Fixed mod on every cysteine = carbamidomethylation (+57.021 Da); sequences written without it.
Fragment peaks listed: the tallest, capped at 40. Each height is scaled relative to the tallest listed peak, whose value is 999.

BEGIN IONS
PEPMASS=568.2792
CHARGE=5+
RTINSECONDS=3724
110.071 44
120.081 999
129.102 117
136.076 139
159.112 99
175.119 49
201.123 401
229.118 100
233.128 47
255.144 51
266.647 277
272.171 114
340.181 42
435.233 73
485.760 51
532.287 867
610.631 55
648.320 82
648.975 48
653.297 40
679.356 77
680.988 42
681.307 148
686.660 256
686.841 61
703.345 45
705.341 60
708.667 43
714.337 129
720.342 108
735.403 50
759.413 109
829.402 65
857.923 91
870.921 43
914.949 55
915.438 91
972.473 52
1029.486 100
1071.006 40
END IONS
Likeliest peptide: DLGDPDKGENHARPVLGGNDTFPYPR
Probability: 0.90
Modified residues: none
Chemical formula: C123H185N37O41
Mass error: +2.4 ppm
Intensity explained: 74%
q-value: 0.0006
Stretches of unproven order: D1-L2, G3-L16
Assignments: 120.081 -> imm F, 532.287 -> y4, 201.123 -> a2, 266.647 -> y4^2, 686.660 -> b20^3, 136.076 -> imm Y, 272.171 -> y2, 720.342 -> b21^3, 229.118 -> b2, 1029.486 -> b20^2, 857.923 -> b16^2, 648.320 -> b19^3, 679.356 -> y5, 435.233 -> y3, 914.949 -> b18^2, 255.144 -> y2-17, 175.119 -> y1, 110.071 -> imm H, 340.181 -> y5^2, 1071.006 -> b21-18^2

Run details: Conditions of this sample: material: tempeh; extract: SDS lysate, S-Trap tryptic peptides. Digestion of the proteins employed trypsin. Instrument = Orbitrap Exploris 480; fragmentation = HCD.